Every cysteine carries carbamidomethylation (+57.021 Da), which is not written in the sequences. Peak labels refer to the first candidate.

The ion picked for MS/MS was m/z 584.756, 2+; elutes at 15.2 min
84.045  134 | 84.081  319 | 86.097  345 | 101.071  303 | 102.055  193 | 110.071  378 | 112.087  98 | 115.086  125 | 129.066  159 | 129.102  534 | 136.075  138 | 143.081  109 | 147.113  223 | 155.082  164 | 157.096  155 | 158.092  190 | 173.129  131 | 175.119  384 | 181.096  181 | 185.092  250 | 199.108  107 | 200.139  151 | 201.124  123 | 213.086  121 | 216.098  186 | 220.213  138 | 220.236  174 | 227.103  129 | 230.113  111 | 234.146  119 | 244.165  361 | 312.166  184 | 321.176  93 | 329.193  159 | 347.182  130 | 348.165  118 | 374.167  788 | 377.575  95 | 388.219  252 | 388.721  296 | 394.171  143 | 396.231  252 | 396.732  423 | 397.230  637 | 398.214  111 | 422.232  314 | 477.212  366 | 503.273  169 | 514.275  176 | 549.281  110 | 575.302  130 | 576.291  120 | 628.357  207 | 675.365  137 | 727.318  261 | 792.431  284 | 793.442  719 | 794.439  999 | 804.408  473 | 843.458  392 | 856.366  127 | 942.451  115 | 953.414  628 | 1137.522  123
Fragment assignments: 84.045 immonium E-H2O | 101.071 immonium Q | 102.055 immonium E | 112.087 immonium R-NH3 | 136.075 immonium Y | 158.092 y1-NH3 | 175.119 y1 | 216.098 b2 | 477.212 y7^2+ | 727.318 y5 | 856.366 y6 | 953.414 y7
Ranking:
1) TNPETCYQR: 90%
Monoisotopic mass: 1167.4979 Da
Intensity explained: 19%
Bonds covered: 4 of 8
Protein match: Thymidine kinase 2, mitochondrial (TK2, O00142)
Position in protein: 184-192

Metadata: This sample is of Homo sapiens origin. Conditions of this sample: material: medulla oblongata; clinical group: normal. Peptides were generated by digestion with trypsin. These are HCD spectra acquired on Q Exactive HF.